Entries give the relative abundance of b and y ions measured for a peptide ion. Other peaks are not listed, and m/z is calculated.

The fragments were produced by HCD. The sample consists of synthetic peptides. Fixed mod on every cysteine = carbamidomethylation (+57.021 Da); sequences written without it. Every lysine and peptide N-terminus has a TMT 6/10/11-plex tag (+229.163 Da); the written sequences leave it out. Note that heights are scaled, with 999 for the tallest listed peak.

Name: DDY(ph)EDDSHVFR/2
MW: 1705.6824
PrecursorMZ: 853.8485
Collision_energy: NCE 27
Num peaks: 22
175.119 320 y1
322.187 180 y2
345.197 240 b1
421.256 70 y3
460.224 370 b2
558.315 80 y4
643.724 120 b8^2
645.347 999 y5
693.258 80 b9^2
703.254 30 b3
760.374 509 y6
766.793 30 b10^2
832.296 90 b4
875.401 60 y7
947.323 370 b5
1062.350 569 b6
1149.382 20 b7
1247.473 110 y9
1286.441 30 b8
1362.500 70 y10
1385.510 40 b9
1532.578 60 b10

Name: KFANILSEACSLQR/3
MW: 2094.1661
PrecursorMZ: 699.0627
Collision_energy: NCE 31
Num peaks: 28
175.119 160 y1
294.218 90 b1^2
303.178 40 y2
367.752 60 b2^2
403.270 240 b3^2
416.262 20 y3
460.292 729 b4^2
516.834 999 b5^2
573.376 879 b6^2
587.428 30 b1
616.892 270 b7^2
663.324 100 y5
681.413 420 b8^2
716.932 260 b9^2
734.361 230 y6
796.947 80 b10^2
805.534 20 b3
840.463 180 b11^2
863.404 170 y7
897.005 30 b12^2
919.577 40 b4
950.436 749 y8
961.034 100 b13^2
1032.661 50 b5
1063.520 430 y9
1176.604 50 y10
1290.647 80 y11
1361.684 50 y12

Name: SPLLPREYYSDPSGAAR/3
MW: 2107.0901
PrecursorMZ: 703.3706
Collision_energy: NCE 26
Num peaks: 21
175.119 140 y1
246.156 10 y2
317.202 160 b1
374.215 20 y4
447.292 40 b6^2
511.813 20 b7^2
527.339 120 b3
558.299 999 y6
593.345 20 b8^2
640.423 180 b4
674.877 20 b9^2
718.393 20 b10^2
734.844 10 y13^2
760.358 40 y8
775.906 639 b11^2
896.459 100 b14^2
923.422 40 y9
931.978 40 b15^2
967.497 30 b16^2
1086.485 30 y10
1215.528 30 y11

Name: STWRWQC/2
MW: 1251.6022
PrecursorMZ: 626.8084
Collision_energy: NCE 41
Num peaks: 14
179.048 550 y1
307.107 101 y2
317.202 391 b1
380.719 999 b4^2
418.250 782 b2
473.758 174 b5^2
493.186 72 y3
537.788 261 b6^2
604.329 478 b3
649.287 87 y4
760.430 58 b4
835.367 116 y5
936.414 232 y6
946.510 29 b5

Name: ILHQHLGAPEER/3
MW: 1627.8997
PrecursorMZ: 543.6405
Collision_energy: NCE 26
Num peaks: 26
175.119 110 y1
297.202 30 b3^2
304.162 370 y2
343.254 30 b1
361.232 190 b4^2
386.203 10 y7^2
429.761 849 b5^2
454.733 440 y8^2
456.338 70 b2
486.303 629 b6^2
514.814 150 b7^2
518.762 90 y9^2
530.257 190 y4
550.332 230 b8^2
587.292 10 y10^2
593.397 290 b3
601.294 70 y5
643.834 20 y11^2
658.315 999 y6
663.380 430 b10^2
721.456 370 b4
727.901 100 b11^2
771.400 500 y7
858.515 20 b5
908.458 180 y8
1036.517 10 y9

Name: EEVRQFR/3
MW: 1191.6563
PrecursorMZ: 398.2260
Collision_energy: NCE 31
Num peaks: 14
175.119 160 y1
303.677 20 y4^2
322.187 120 y2
353.211 999 y5^2
359.213 300 b1
372.216 160 b4^2
417.733 100 y6^2
436.245 120 b5^2
450.246 260 y3
488.255 819 b2
509.780 110 b6^2
587.324 100 b3
743.425 20 b4
834.458 20 y6

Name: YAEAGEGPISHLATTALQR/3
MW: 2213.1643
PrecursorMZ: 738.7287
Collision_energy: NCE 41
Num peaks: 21
175.119 569 y1
303.178 69 y2
393.234 347 b1
416.262 28 y3
464.271 347 b2
487.299 97 y4
588.346 125 y5
593.313 749 b3
664.350 458 b4
689.394 180 y6
721.372 638 b5
760.431 527 y7
850.414 541 b6
873.515 430 y8
907.436 999 b7
1004.489 55 b8
1010.574 125 y9
1097.606 153 y10
1117.573 97 b9
1204.605 83 b10
1210.690 42 y11

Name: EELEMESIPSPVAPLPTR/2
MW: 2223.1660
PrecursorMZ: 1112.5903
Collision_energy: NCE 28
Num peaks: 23
175.119 20 y1
359.213 120 b1
373.219 70 y3
488.255 190 b2
583.356 150 y5
601.339 140 b3
654.393 120 y6
730.382 240 b4
850.515 90 y8
861.423 140 b5
937.547 40 y9
990.465 250 b6
1034.599 999 y10
1077.497 270 b7
1147.683 110 y11
1190.581 440 b8
1234.715 190 y12
1363.758 90 y13
1374.666 50 b10
1494.798 100 y14
1623.841 50 y15
1641.824 30 b13
1865.968 20 y17

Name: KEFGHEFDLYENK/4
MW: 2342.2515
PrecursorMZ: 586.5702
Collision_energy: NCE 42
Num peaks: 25
294.218 20 b1^2
353.211 220 b5^3
358.739 160 b2^2
376.276 340 y1
396.226 340 b6^3
432.273 140 b3^2
445.248 80 b7^3
460.784 919 b4^2
483.591 559 b8^3
490.319 599 y2
521.285 10 b9^3
529.313 999 b5^2
587.428 40 b1
593.835 599 b6^2
619.361 539 y3
667.369 120 b7^2
716.471 40 b2
724.882 949 b8^2
781.424 50 b9^2
782.425 220 y4
863.539 30 b3
895.509 40 y5
920.561 90 b4
1010.536 20 y6
1057.620 10 b5